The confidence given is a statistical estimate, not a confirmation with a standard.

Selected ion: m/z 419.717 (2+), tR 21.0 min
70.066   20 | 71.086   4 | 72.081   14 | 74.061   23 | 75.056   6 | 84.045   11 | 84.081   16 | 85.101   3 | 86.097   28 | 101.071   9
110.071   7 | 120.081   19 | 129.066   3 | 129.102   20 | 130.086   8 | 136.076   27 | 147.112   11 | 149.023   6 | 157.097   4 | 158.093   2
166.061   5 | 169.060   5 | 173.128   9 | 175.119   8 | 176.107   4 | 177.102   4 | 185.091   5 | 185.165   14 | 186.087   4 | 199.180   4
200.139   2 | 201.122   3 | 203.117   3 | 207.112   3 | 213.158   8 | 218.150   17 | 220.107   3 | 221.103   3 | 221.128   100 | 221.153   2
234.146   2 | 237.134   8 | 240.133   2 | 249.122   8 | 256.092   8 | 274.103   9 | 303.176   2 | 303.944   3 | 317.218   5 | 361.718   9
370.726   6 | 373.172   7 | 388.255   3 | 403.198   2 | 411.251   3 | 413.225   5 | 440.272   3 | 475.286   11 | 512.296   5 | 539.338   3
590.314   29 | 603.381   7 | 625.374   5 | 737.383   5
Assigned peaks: 72.081 Imm-V; 74.061 a1; 84.081 Imm-K-17; 120.081 Imm-F; 129.102 y1-18; 130.086 y1-17; 147.112 y1; 200.139 y2-18; 201.122 y2-17; 218.150 y2; 221.128 a2; 249.122 b2; 256.092 internal DSA-18; 274.103 internal DSA; 317.218 y3; 373.172 internal DSAV; 388.255 y4; 475.286 y5; 590.314 y6; 737.383 y7
Proposed sequence: TFDSAVAK
Chance of being right: 99%
Close rivals: none
Modifications: none | Bonds covered: 7 of 7 | Species: Mus musculus | Neutral mass: 837.419 Da | Residues the ladder does not order: none

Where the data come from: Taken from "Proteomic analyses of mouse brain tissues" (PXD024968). The origin of the sample is Mus musculus. Cleaved with trypsin. Setup: Q Exactive HF, HCD.